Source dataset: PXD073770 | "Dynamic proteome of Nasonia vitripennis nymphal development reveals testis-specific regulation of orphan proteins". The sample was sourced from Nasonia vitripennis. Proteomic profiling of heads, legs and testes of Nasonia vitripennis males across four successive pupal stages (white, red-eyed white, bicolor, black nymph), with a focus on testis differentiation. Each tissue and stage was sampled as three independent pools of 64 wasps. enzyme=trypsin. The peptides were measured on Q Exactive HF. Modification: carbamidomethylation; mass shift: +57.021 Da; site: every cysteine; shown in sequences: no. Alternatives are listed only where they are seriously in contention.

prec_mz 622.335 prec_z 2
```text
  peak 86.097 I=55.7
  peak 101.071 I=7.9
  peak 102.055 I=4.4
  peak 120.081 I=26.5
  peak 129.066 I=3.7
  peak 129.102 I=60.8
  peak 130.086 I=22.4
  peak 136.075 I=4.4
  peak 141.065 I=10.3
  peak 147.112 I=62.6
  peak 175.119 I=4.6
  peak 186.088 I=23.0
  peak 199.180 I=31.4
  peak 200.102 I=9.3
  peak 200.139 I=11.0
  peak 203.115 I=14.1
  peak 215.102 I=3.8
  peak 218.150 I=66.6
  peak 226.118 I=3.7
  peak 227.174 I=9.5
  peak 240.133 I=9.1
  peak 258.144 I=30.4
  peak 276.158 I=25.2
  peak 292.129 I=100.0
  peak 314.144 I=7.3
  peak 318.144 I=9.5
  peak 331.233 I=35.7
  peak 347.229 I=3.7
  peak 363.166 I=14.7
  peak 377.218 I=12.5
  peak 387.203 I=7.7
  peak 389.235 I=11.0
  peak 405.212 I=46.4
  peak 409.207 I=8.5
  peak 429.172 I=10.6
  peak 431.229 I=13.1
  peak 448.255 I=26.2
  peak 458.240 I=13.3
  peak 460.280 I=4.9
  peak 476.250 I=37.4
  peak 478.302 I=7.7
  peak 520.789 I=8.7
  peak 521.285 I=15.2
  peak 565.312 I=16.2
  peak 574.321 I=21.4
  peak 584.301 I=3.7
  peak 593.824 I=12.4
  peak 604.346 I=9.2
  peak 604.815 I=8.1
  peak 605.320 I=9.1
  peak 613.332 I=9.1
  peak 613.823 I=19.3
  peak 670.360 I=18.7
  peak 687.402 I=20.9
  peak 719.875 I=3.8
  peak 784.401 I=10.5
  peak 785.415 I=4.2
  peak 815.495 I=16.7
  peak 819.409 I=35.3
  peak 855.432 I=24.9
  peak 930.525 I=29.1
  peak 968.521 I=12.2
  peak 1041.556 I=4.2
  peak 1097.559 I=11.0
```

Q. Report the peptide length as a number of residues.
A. Peptide length = 12 residues.

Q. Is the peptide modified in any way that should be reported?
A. Modifications to report: none.

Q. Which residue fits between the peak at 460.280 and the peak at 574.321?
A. The gap comes to 114.041. The residue that fits is asparagine (N), residue mass 114.043.

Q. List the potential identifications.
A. GGAQDKINALEK (99%)

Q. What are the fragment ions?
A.
* 86.097 = Imm-L/I
* 101.071 = Imm-Q
* 102.055 = Imm-E
* 129.066 = int. GA
* 129.102 = y1-18
* 130.086 = y1-17
* 147.112 = y1
* 186.088 = b3
* 200.102 = int. AQ
* 258.144 = y2-18
* 276.158 = y2
* 314.144 = b4
* 389.235 = y3
* 429.172 = b5
* 460.280 = y4
* 476.250 = b10-17^2+
* 520.789 = y9-18^2+
* 521.285 = y9-17^2+
* 565.312 = y10^2+
* 574.321 = y5
* 593.824 = y11^2+
* 613.332 = precursor-18^2+
* 613.823 = precursor-17^2+
* 670.360 = b7
* 687.402 = y6
* 784.401 = b8
* 815.495 = y7
* 855.432 = b9
* 930.525 = y8
* 968.521 = b10
* 1041.556 = y9-17
* 1097.559 = b11

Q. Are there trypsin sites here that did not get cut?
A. Total missed: 1 (after K6).

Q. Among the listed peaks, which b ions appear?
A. b3, b4, b5, b7, b8, b9, b10 and b11.

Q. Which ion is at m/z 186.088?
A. The identity of the m/z 186.088 peak is b3: the first 3 residues (GGA), charge 1+.